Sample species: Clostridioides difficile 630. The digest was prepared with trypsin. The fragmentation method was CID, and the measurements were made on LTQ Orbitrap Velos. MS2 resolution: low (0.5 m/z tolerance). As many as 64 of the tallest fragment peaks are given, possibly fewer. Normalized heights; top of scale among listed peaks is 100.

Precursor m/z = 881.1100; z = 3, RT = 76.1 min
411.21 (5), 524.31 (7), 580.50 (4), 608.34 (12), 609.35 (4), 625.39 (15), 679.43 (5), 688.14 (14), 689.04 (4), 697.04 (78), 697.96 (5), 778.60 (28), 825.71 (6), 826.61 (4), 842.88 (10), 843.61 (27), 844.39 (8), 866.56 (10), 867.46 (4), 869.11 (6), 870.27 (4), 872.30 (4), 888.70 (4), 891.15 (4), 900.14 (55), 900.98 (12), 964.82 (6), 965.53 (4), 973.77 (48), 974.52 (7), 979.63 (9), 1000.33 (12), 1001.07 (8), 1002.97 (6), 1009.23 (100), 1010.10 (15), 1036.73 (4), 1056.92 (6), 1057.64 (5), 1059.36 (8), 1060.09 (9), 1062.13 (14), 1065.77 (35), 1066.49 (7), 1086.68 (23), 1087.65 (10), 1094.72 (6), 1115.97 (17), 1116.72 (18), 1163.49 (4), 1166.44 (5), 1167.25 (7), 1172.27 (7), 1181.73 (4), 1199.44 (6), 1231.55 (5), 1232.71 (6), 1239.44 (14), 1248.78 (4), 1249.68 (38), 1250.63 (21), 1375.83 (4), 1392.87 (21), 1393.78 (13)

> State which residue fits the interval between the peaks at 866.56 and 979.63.
The residue matching the gap of 113.07 is leucine or isoleucine (L/I), residue mass 113.08.

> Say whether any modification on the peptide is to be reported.
Negative.

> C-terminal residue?
Lysine, i.e. K.

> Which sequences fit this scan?
1. GLGANVIAFDQYPNSDLNDILTYK - very high

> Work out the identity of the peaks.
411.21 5 y3+
524.31 7 y4+
580.50 4 ?
608.34 12 b7-NH3+
609.35 4 b7-NH3+ iso1
625.39 15 b7+ or b12++
679.43 5 b8-NH3+
688.14 14 y12-H2O++
689.04 4 ?
697.04 78 y12++
697.96 5 ?
778.60 28 y13++
825.71 6 ?
826.61 4 ?
842.88 10 y14++
843.61 27 b9+
844.39 8 ?
866.56 10 y7+
867.46 4 y7+ iso1
869.11 6 ?
870.27 4 ?
872.30 4 ?
888.70 4 b17++
891.15 4 ?
900.14 55 y15++
900.98 12 ?
964.82 6 ?
965.53 4 ?
973.77 48 y16++
974.52 7 ?
979.63 9 y8+
1000.33 12 ?
1001.07 8 ?
1002.97 6 b19++
1009.23 100 y17++
1010.10 15 ?
1036.73 4 ?
1056.92 6 ?
1057.64 5 ?
1059.36 8 ?
1060.09 9 ?
1062.13 14 ?
1065.77 35 y18++
1066.49 7 ?
1086.68 23 b11+
1087.65 10 b11+ iso1
1094.72 6 y9+
1115.97 17 b21++
1116.72 18 ?
1163.49 4 ?
1166.44 5 ?
1167.25 7 ?
1172.27 7 y20++
1181.73 4 y10+
1199.44 6 ?
1231.55 5 ?
1232.71 6 b12-NH3+
1239.44 14 b23-H2O++
1248.78 4 ?
1249.68 38 b12+
1250.63 21 b12+ iso1
1375.83 4 ?
1392.87 21 y12+
1393.78 13 y12+ iso1